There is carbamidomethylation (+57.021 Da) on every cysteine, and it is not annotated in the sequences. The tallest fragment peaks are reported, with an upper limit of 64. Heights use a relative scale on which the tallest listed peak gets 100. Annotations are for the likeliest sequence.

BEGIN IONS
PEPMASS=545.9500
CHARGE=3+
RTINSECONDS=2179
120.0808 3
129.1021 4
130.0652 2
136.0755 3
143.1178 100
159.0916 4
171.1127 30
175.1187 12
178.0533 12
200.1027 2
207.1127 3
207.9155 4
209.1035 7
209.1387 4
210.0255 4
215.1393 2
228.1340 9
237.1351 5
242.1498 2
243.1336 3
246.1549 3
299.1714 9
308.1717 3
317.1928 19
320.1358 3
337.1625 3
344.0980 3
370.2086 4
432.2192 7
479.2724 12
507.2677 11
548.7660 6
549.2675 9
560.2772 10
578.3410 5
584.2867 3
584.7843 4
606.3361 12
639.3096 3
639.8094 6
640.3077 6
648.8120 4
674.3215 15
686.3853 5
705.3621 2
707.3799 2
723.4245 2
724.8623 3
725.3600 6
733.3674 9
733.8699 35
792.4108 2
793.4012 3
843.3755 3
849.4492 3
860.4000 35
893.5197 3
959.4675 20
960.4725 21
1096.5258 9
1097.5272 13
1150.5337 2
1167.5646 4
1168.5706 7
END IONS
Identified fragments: y1 +R = 175.1187, y2 +A = 246.1549, y3 +A = 317.1928, y4 +D = 432.2192, y6 +GA = 560.2772, y7 +N = 674.3215, y8 +W = 860.4000, y9 +V = 959.4675, y10 +H = 1096.5258, y10^2 = 548.7660, y11 +A = 1167.5646, y11^2 = 584.2867, y14^2 +GLQ = 733.3674, b2 +AV = 171.1127, b3 +G = 228.1340, y8-NH3 = 843.3755, y11-NH3 = 1150.5337, y12-H2O^2 = 639.3096, a2 = 143.1178, internal QA = 200.1027, internal AH = 209.1035, internal HV-CO = 209.1387, internal HV = 237.1351, internal LQ = 242.1498, internal GLQ = 299.1714, internal AHV = 308.1717, internal QAH = 337.1625, internal GLQA = 370.2086, immonium W = 159.0916, y9 13C = 960.4725, y10 13C = 1097.5272
Top hit: AVGLQAHVWNGADAAR
Estimated probability: 0.99
Formula: C71H110N24O21
Explained intensity: 66%
Bond coverage: 12 of 15
From protein: Hydrolase of the HAD superfamily protein (RAM_46550, A0A9R0UEP6)
Location: 173-188

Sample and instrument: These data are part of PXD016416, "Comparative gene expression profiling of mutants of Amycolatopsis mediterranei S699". organism=Amycolatopsis mediterranei S699. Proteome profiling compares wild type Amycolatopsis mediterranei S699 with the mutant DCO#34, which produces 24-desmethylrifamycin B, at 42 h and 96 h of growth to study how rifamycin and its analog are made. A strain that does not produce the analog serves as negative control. Experimental condition: material: cells. The proteins were cleaved with trypsin. Acquired on Q Exactive.